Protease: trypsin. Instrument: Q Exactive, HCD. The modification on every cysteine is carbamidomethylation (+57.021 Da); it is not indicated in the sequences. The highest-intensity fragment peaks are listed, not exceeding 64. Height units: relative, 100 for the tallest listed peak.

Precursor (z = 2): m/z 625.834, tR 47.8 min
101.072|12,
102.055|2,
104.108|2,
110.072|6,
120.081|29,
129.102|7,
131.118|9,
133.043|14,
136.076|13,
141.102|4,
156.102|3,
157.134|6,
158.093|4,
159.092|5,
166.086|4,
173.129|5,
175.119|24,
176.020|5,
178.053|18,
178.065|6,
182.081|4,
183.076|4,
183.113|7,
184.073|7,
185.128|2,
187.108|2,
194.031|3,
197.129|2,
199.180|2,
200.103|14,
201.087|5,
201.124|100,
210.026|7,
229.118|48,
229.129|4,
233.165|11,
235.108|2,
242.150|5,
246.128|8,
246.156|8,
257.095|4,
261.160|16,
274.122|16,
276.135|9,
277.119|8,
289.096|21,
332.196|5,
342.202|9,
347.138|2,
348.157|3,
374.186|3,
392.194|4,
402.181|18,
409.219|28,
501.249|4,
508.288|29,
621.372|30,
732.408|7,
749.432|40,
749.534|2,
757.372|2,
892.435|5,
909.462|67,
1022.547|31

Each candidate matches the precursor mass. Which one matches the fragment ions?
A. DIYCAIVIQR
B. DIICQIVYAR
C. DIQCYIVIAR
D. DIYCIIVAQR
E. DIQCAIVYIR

Option: B; peptide: DIICQIVYAR. The counts of b and y ions that match are 3 for A, 10 for B, 5 for C, 3 for D and 3 for E.

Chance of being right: 0.99
Fragment assignments: Imm-Q at 101.072, Imm-C(cam) at 133.043, Imm-Y at 136.076, y1-NH3 at 158.093, y1 at 175.119, a2 at 201.124, b2 at 229.118, y2-NH3 at 229.129, int. YA at 235.108, int. QI at 242.150, int. IC-CO at 246.128, y2 at 246.156, int. IC at 274.122, int. CQ at 289.096, b3 at 342.202, y3-NH3 at 392.194, int. ICQ at 402.181, y3 at 409.219, int. CQIV at 501.249, y4 at 508.288, y5 at 621.372, y6-NH3 at 732.408, y6 at 749.432, y7-NH3 at 892.435, y7 at 909.462, y8 at 1022.547